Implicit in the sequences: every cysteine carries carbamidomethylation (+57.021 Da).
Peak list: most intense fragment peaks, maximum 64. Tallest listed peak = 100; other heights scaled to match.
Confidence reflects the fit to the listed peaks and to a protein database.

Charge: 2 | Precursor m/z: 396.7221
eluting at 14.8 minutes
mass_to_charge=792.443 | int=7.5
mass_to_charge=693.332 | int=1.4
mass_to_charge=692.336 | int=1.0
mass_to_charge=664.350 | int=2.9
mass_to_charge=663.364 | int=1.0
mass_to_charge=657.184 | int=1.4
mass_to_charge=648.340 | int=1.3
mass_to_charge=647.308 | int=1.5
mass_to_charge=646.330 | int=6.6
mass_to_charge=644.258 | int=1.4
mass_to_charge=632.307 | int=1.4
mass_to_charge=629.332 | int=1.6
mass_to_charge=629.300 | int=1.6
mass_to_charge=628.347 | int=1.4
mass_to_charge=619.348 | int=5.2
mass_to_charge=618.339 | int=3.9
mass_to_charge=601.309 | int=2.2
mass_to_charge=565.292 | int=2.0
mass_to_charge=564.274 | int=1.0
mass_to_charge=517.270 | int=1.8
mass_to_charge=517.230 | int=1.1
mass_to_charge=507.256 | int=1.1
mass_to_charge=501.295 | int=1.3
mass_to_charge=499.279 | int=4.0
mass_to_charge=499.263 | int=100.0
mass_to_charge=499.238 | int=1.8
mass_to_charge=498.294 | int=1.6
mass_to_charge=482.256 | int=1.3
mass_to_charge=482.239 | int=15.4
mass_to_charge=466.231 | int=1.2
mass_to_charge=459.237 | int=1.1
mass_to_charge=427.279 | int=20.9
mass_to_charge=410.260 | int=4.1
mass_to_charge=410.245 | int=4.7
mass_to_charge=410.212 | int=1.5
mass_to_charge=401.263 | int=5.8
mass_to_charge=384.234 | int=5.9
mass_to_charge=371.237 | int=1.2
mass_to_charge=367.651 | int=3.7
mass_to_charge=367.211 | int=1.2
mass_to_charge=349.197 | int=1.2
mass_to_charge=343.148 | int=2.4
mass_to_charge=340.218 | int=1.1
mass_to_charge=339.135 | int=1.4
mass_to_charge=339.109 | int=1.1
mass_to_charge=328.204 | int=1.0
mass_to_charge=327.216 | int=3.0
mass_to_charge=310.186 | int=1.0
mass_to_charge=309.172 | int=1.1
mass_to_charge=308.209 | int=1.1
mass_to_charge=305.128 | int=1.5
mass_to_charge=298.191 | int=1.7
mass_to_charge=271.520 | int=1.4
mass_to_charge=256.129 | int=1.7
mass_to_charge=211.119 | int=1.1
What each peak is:
  466.231 y4
  565.292 y5 +V
  327.216 b3 +RAV
  384.234 b4 +G
  499.263 b5 +D
  646.330 b6 +F
  211.119 b2-NH3
  310.186 b3-NH3
  367.211 b4-NH3
  482.239 b5-NH3
  629.300 b6-NH3
  618.339 a6
Hits:
1. RAVGDFK | secure, 99%
Molecular formula: C35H57N11O10 | Precursor error: +0.8 ppm | Matched intensity: 57% | Bond coverage: 5 of 6 | Taxon: Caulobacter vibrioides

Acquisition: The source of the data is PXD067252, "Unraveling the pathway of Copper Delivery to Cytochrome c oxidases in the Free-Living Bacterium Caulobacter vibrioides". Sample origin: Caulobacter vibrioides NA1000. Sample details: strain: NA1000; material: whole cells. For digestion, trypsin was used. Recorded on timsTOF Pro.